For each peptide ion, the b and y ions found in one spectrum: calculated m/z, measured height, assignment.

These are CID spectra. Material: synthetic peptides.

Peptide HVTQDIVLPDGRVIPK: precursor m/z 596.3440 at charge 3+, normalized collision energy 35
179.1284	1	y(3)^2
237.1346	12	b(2)
244.1656	16	y(2)
291.1375	1	b(5)^2
335.2239	14	y(6)^2
338.1823	1	b(3)
347.6796	4	b(6)^2
357.2496	3	y(3)
392.7374	2	y(7)^2
397.2138	8	b(7)^2
441.2638	23	y(8)^2
453.7558	3	b(8)^2
456.3181	2	y(4)
466.2408	4	b(4)
497.8058	25	y(9)^2
502.2822	12	b(9)^2
547.3400	5	y(10)^2
581.2678	25	b(5)
603.8821	6	y(11)^2
612.4191	4	y(5)
661.3956	3	y(12)^2
666.3569	3	b(12)^2
669.4406	9	y(6)
694.3519	26	b(6)
715.8912	14	b(13)^2
725.4248	5	y(13)^2
772.4332	66	b(14)^2
775.9487	100	y(14)^2
784.4676	6	y(7)
793.4203	39	b(7)
825.4828	27	y(15)^2
881.5203	60	y(8)
906.5043	17	b(8)
994.6044	7	y(9)
1093.6729	2	y(10)
1118.5841	4	b(10)
1206.7568	1	y(11)
1430.7750	1	b(13)

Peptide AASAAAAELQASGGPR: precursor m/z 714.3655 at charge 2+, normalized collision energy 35
230.1135	1	b(3)
272.1717	9	y(2)
301.1506	2	b(4)
329.1932	24	y(3)
372.1878	7	b(5)
386.2146	100	y(4)
443.2249	12	b(6)
473.2467	70	y(5)
493.2567	1	y(10)^2
514.2620	13	b(7)
528.7753	2	y(11)^2
544.2838	66	y(6)
564.2938	1	y(12)^2
599.8124	2	y(13)^2
643.3046	25	b(8)
643.3284	25	y(14)^2
672.3423	59	y(7)
678.8469	1	y(15)^2
756.3887	31	b(9)
785.4265	43	y(8)
884.4472	37	b(10)
914.4690	46	y(9)
955.4843	51	b(11)
985.5061	39	y(10)
1042.5164	68	b(12)
1056.5432	23	y(11)
1099.5378	13	b(13)
1127.5803	7	y(12)
1156.5593	12	b(14)
1198.6174	1	y(13)
1253.6121	1	b(15)
1285.6495	1	y(14)

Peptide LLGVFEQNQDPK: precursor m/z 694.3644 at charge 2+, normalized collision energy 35
227.1754	9	b(2)
244.1656	34	y(2)
284.1969	11	b(3)
359.1925	9	y(3)
365.1799	1	y(6)^2
383.2653	14	b(4)
429.7012	1	y(7)^2
487.2511	5	y(4)
503.2354	12	y(8)^2
530.3337	8	b(5)
552.7697	2	y(9)^2
581.2804	24	y(10)^2
601.2940	17	y(5)
637.8224	10	y(11)^2
659.3763	8	b(6)
729.3526	19	y(6)
787.4349	7	b(7)
858.3952	35	y(7)
901.4778	4	b(8)
1005.4636	100	y(8)
1029.5364	11	b(9)
1104.5320	5	y(9)
1144.5634	77	b(10)
1161.5535	31	y(10)
1241.6161	1	b(11)
1274.6376	1	y(11)

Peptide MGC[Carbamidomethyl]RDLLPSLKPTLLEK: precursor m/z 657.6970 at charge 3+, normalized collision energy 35
189.0692	1	b(2)
195.1234	1	y(3)^2
253.1041	1	b(4)^2
276.1554	2	y(2)
302.1892	1	y(5)^2
310.6176	1	b(5)^2
349.0999	1	b(3)
350.7156	1	y(6)^2
367.1596	1	b(6)^2
389.2395	3	y(3)
414.7631	3	y(7)^2
423.7017	3	b(7)^2
471.3051	2	y(8)^2
472.2281	3	b(8)^2
502.3235	3	y(4)
505.2010	2	b(4)
514.8212	3	y(9)^2
515.7441	3	b(9)^2
563.3475	82	y(10)^2
572.2861	4	b(10)^2
603.3712	3	y(5)
620.2279	14	b(5)
636.3336	4	b(11)^2
676.4316	7	y(12)^2
684.8600	2	b(12)^2
700.4240	72	y(6)
733.3120	17	b(6)
735.3838	3	b(13)^2
791.9258	3	b(14)^2
811.9956	1	y(14)^2
828.5189	17	y(7)
846.3961	100	b(7)
848.4678	24	b(15)^2
892.0109	1	y(15)^2
912.9891	13	b(16)^2
920.5217	3	y(16)^2
941.6030	6	y(8)
943.4488	3	b(8)
1028.6350	8	y(9)
1030.4808	6	b(9)
1125.6877	23	y(10)
1143.5649	22	b(10)
1238.7719	1	y(11)
1271.6599	2	b(11)